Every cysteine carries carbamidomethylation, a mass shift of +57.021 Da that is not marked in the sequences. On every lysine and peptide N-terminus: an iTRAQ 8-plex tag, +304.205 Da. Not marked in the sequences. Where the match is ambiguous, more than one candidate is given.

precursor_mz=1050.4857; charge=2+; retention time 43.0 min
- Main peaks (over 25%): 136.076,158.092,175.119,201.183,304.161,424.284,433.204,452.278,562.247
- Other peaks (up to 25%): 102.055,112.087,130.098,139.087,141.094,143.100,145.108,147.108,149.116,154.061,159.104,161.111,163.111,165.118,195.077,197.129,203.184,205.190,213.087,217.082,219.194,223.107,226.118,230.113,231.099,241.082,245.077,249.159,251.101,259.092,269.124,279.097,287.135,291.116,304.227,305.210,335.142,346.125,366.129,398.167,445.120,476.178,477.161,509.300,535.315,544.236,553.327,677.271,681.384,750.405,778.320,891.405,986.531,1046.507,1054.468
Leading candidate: FTQSYDYLTDEEER, probability 99%
Mods: only the fixed ones
Formula: C85[13C]7H134N21[15N]O34
Theoretical neutral mass: 2098.9638 Da
Mass error: -3.3 ppm
Bond coverage: 11 of 13
Order not fixed by the main ion series: S4-D6
Matched peaks: 102.055 imm. E | 112.087 imm. R-NH3 | 136.076 imm. Y | 158.092 y1-NH3 | 175.119 y1 | 217.082 int(TD) | 223.107 int(SY-CO) | 230.113 int(TQ) | 231.099 int(EE-CO) | 241.082 int(EE-H2O) | 245.077 int(DE) | 251.101 int(SY) | 259.092 int(EE) | 279.097 int(YD) | 287.135 y2-NH3 | 304.161 y2 | 305.210 cleaved tag | 346.125 int(TDE) | 366.129 int(SYD) | 424.284 a1 | 433.204 y3 | 452.278 b1 | 535.315 b2-H2O | 544.236 y4-H2O | 553.327 b2 | 562.247 y4 | 677.271 y5 | 681.384 b3 | 750.405 b4-H2O | 778.320 y6 | 891.405 y7 | 1046.507 b6 | 1054.468 y8

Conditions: Sample source (organism): Rattus rattus. Recorded for this sample: material: INS-1E insulinoma cells; strain: INS-1E. Digest: trypsin. Run on LTQ Orbitrap Velos, fragmented with HCD.